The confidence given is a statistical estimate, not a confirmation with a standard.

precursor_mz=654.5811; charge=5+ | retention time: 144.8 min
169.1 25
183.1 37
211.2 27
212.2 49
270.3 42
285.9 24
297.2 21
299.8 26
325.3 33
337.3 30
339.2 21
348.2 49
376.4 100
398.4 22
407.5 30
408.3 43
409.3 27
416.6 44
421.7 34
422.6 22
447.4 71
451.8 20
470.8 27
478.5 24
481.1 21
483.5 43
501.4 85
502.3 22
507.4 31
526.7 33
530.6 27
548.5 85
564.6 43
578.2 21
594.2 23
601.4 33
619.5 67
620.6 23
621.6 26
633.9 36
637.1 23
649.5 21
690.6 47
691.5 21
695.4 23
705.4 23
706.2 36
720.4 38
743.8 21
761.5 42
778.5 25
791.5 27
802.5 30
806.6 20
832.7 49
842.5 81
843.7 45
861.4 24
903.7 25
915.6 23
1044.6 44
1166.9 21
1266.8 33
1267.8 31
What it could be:
1) [+229.1629]-AVTPPM[+15.9949]PLLTPATPGGLPPAAAVAAAAATAK[+229.1629] - 90%
Modifications: a TMT 6/10/11-plex tag on the N-terminus, oxidation on M6 and a TMT 6/10/11-plex tag on K31
Molecular formula: C143[13C]8H252N34[15N]2O41S
Intensity explained: 40%
Taxon: Homo sapiens
Measured neutral mass: 3267.869 Da
Order not fixed by the main ion series: A1-T3, P7-T10, P11-L17, P18-V23
What each peak is: b4++ = 299.8, y1 = 376.4, y2 = 447.4, b3 = 501.4, b3 iso1 = 502.3, y3 = 548.5, y4 = 619.5, y4 iso1 = 620.6, y5 = 690.6, y5 iso1 = 691.5, b5 = 695.4, y14++ = 705.4, y6 = 761.5, y7 = 832.7, b6 = 842.5, b6 iso1 = 843.7, y8 = 903.7, b10 = 1266.8, b10 iso1 = 1267.8

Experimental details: Organism of origin: Homo sapiens. Proteins were cut into peptides with trypsin. Setup: Orbitrap Fusion, HCD. MS2 resolution: low (0.5 m/z tolerance).